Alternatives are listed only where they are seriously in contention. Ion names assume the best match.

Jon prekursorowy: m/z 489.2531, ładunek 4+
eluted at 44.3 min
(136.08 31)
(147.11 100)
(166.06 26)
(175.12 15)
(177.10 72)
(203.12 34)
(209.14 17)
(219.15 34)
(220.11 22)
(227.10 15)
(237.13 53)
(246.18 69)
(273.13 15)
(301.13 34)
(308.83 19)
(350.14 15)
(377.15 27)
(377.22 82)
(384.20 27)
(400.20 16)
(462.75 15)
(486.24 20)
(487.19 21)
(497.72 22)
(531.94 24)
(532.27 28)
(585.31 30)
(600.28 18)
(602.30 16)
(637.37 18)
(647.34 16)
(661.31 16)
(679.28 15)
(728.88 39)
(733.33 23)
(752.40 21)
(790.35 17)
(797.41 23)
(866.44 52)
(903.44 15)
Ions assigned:
m/z 147.11: y1 +K
m/z 246.18: y2 +V
m/z 377.22: y3 +M
m/z 637.37: y5 +FI
m/z 752.40: y6 +D
m/z 866.44: y7 +N
m/z 647.34: y11(2+)
m/z 728.88: y12(2+) +Y
m/z 797.41: y13(2+) +H
m/z 531.94: y13(3+)
m/z 661.31: b6
m/z 209.14: int VH-CO
m/z 237.13: int VH
m/z 273.13: int HY-CO
m/z 301.13: int HY
m/z 350.14: int YGE
m/z 377.15: int NDF
m/z 384.20: int FVH
m/z 400.20: int VHY
m/z 487.19: int HYGE
m/z 136.08: imm Y
m/z 532.27: y13(3+) M+1
Leading candidate: GGFVHYGEIKNDFIMVK 0.99
Formula: C91H136N22O24S | Monoisotopic mass: 1952.9819 Da | Mass error: +0.7 ppm | Matched intensity: 64% | Bond coverage: 9 of 16 | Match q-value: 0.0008 | Protein: Large ribosomal subunit protein uL3 (RPL3, P14126) | Species: Saccharomyces cerevisiae | Precursor neutral mass: 1952.983 Da | Stretches of unproven order: G1-V4, G7-K10, F13-I14

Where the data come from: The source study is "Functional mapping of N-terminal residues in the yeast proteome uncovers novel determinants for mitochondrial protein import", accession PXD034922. Organism(s): Saccharomyces cerevisiae. Sample conditions: strain: BY4741; material: cells; genotype: ARD1-protein A tagged; treatment: bait Ard1p (NatA); extract: IgG affinity purification of translating ribosomes (sel-TRAP). enzyme=trypsin. The spectra come from Q Exactive, and fragmentation was by HCD.